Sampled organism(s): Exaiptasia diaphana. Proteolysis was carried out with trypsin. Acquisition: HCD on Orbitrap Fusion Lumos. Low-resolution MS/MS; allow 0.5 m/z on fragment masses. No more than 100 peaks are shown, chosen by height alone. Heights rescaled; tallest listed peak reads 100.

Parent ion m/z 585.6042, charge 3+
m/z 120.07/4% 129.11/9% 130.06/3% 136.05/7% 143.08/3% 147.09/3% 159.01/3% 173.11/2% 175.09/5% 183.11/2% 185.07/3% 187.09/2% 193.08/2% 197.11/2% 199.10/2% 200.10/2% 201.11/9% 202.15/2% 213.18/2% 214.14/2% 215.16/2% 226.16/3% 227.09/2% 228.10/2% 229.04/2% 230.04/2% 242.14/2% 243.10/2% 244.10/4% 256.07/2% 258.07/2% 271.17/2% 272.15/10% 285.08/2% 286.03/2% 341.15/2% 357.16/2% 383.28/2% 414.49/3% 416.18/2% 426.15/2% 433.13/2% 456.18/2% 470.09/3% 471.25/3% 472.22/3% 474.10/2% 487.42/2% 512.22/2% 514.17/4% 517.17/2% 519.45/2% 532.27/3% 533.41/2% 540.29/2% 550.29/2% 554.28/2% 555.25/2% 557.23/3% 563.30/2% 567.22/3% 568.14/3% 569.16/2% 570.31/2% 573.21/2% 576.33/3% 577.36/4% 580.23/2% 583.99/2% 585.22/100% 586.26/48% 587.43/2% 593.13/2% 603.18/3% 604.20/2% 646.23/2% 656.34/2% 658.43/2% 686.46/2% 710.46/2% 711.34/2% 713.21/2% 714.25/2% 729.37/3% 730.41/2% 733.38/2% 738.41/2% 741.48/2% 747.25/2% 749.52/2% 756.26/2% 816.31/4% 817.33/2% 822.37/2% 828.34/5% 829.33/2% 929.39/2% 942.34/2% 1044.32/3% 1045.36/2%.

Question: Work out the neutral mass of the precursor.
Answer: Neutral mass: 1753.791 Da; formula: (m/z − 1.00728) × 3.

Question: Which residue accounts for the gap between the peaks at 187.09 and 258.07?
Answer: Gap of 70.98 observed, consistent with residue mass 71.04 for alanine (A).

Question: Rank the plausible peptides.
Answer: EGADDLYYPQAVGNSR [98%]

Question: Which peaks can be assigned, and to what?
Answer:
175.09 → y1 +R
433.13 → y4 +GNS
532.27 → y5 +V
603.18 → y6 +A
828.34 → y8 +PQ
414.49 → y8^2+
749.52 → y13^2+
187.09 → b2 +EG
258.07 → b3 +A
470.09 → b5-18
159.01 → a2
136.05 → immonium Y
829.33 → y8 iso1

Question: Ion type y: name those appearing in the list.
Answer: y1, y4, y5, y6, y8 and y13.

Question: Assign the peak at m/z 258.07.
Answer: The peak at m/z 258.07 belongs to b3, i.e. the first 3 residues (EGA), charge 1+.

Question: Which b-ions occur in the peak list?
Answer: b2 and b3.